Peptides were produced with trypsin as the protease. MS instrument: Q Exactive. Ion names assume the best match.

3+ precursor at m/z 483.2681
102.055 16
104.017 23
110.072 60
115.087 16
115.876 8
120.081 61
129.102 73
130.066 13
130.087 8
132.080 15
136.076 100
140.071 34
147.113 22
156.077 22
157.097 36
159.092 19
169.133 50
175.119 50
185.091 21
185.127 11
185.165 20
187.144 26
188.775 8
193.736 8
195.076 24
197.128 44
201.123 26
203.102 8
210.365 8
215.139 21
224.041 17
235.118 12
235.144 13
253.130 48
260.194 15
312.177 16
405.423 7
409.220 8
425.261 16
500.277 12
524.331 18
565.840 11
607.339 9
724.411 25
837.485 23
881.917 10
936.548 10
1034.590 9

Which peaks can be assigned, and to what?
102.055 a1
110.072 imm(H)
175.119 y1
203.102 a2
312.177 y2
425.261 y3
524.331 y4
565.840 y10^2
724.411 y6
837.485 y7

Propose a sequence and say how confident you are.
ETSPPVIAEVIHR [99%]